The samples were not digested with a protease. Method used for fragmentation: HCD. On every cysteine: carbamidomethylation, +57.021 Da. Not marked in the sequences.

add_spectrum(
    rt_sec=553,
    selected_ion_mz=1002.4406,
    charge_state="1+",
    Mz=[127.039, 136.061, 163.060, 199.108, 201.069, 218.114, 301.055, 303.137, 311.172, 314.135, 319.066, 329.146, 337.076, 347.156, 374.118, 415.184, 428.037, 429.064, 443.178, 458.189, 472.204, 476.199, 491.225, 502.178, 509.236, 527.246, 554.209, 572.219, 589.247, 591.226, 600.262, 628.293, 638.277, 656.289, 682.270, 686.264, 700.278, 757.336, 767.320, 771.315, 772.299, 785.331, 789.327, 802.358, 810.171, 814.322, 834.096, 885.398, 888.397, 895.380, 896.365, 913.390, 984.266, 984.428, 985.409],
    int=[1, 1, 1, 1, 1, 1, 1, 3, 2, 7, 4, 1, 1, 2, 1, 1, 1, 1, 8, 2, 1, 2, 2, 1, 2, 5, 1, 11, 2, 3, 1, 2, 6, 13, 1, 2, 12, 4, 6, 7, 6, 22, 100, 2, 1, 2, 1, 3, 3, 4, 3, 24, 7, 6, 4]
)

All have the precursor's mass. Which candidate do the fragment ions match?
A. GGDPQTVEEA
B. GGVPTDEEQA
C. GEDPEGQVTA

B - GGVPTDEEQA.

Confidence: 0.99
Assigned peaks: y2 at 218.114 | y3 at 347.156 | y4 at 476.199 | y5 at 591.226 | y7 at 789.327 | y8 at 888.397 | b4 at 311.172 | b6 at 527.246 | b7 at 656.289 | b8 at 785.331 | b9 at 913.390 | y3-H2O at 329.146 | y4-H2O at 458.189 | y7-H2O at 771.315 | y7-NH3 at 772.299 | b6-H2O at 509.236 | b7-H2O at 638.277 | b8-H2O at 767.320 | b9-H2O at 895.380 | b9-NH3 at 896.365 | a7 at 628.293 | a8 at 757.336 | a9 at 885.398 | precursor-H2O at 984.428 | precursor-NH3 at 985.409 | PT internal at 199.108 | PTD internal at 314.135 | DEE internal at 374.118 | PTDE internal at 443.178 | DEEQ internal at 502.178 | PTDEE internal at 572.219 | PTDEEQ internal at 700.278